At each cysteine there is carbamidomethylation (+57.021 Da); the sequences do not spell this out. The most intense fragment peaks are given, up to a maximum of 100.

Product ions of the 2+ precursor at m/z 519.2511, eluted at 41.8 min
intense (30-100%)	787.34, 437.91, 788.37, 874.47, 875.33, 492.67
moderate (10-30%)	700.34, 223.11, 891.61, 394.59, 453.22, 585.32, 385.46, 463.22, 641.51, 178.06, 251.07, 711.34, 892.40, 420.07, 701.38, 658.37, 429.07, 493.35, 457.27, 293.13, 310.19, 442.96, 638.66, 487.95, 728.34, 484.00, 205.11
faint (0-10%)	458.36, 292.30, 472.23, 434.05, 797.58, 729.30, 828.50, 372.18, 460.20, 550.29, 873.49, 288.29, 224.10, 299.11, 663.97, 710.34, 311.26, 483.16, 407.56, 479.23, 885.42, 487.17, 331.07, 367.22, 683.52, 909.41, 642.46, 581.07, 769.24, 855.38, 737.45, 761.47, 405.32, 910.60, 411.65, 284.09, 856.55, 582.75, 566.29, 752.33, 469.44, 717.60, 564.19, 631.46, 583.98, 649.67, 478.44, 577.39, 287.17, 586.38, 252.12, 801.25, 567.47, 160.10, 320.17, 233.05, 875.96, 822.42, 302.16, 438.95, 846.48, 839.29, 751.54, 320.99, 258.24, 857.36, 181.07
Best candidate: YSSDKFYK
Certainty: 0.99
Elemental formula: C49H68N10O15
Precursor mass error: +1.0 ppm
Bond coverage: 6 of 7
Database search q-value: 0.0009
From protein: Apolipoprotein B-100 (APOB, P04114)
Species: Homo sapiens
Observed mass: 1036.488 Da
Marked peaks:
* 310.19 = y2
* 457.27 = y3
* 585.32 = y4
* 700.34 = y5
* 787.34 = y6
* 874.47 = y7
* 437.91 = y7++
* 251.07 = b2
* 453.22 = b4
* 728.34 = b6
* 233.05 = b2-H2O
* 320.17 = b3-H2O
* 564.19 = b5-NH3
* 710.34 = b6-H2O
* 711.34 = b6-NH3
* 223.11 = a2
* 293.13 = y2-NH3 or y4++
* 586.38 = y4 M+1
* 788.37 = y6 M+1

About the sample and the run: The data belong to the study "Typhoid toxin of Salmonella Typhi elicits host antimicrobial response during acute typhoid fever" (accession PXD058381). Sampled organism(s): Homo sapiens. Conditions of this sample: material: blood plasma, immunodepleted of 14 abundant proteins. Digestion protease: trypsin. For these measurements the instrument was LTQ Orbitrap Elite and fragmentation was done by CID. Expect fragment mass errors of up to 0.5 m/z.